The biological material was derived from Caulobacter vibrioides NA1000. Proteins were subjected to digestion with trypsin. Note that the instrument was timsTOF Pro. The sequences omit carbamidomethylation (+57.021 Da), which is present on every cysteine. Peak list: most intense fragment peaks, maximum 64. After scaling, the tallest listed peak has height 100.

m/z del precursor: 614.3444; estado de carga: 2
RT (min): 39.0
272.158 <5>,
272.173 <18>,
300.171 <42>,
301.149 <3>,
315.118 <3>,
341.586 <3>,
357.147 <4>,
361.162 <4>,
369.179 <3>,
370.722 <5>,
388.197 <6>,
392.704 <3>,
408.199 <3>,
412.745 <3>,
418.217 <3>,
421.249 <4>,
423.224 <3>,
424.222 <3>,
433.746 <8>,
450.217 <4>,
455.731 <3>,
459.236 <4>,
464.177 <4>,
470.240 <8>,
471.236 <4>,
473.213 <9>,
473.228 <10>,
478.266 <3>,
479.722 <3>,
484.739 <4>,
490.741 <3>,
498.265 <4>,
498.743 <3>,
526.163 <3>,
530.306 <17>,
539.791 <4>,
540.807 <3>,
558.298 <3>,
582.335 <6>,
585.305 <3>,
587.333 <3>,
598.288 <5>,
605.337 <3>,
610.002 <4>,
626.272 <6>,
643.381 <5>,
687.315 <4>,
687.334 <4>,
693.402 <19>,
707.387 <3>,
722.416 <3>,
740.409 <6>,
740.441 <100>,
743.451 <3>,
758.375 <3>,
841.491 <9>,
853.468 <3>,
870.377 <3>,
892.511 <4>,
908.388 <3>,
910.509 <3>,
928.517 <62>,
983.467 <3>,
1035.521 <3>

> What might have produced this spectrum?
LWSTPILANGR, 99%

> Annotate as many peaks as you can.
272.173 a2+
300.171 b2+
370.722 y7++
421.249 y8++
470.240 b4-H2O+
530.306 y5+
585.305 b5+
605.337 parent-H2O++
643.381 y6+
740.441 y7+
841.491 y8+
910.509 y9-H2O+
928.517 y9+

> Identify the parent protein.
Beta-barrel assembly machine (BAM) protein BamB (bamB, A0A0H3C8T6), residues 412 to 422.

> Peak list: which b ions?
b2 and b5.